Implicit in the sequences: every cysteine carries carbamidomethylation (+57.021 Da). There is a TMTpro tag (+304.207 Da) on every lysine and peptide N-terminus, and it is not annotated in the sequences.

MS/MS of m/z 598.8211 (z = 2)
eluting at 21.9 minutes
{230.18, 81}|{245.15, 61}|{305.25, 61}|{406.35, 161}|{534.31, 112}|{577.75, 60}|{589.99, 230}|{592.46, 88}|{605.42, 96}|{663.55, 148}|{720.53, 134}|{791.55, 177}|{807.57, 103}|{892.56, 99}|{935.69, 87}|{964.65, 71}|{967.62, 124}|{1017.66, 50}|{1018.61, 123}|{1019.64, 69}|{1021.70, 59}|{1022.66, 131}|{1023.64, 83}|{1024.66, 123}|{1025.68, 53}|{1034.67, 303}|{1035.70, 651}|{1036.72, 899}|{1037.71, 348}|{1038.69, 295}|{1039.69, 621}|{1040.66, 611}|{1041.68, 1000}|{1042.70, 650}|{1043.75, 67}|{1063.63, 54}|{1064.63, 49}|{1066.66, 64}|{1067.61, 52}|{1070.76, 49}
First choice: TWAGSQSR, fairly confident, 90%
PTMs: only the fixed ones | Elemental formula: C45[13C]7H82N14[15N]2O16 | Precursor mass error: +0.5 ppm | Explained intensity: 19% | From protein: rRNA methyltransferase 2, mitochondrial (MRM2, Q9UI43) | Residues: 195-202 | Measured neutral mass: 1195.628 Da | Stretches of unproven order: none
Fragment matches:
m/z 245.15: y2-NH3
m/z 406.35: b1
m/z 534.31: y5
m/z 589.99: p-H2O^2
m/z 592.46: b2
m/z 605.42: y6
m/z 663.55: b3
m/z 720.53: b4
m/z 791.55: y7
m/z 807.57: b5
m/z 935.69: b6
m/z 1022.66: b7
m/z 1023.64: b7 13C

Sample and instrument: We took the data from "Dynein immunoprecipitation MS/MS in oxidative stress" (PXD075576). Origin (species): Homo sapiens. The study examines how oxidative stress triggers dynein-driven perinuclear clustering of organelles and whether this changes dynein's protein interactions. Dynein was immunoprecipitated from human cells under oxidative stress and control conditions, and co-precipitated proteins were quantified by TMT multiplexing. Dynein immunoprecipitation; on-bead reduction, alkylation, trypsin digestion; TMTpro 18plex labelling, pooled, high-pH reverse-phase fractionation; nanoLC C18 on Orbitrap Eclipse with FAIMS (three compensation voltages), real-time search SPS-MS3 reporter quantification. Digest: trypsin. Recorded with HCD fragmentation (instrument: Orbitrap Eclipse). Fragment m/z values are accurate only to about 0.5.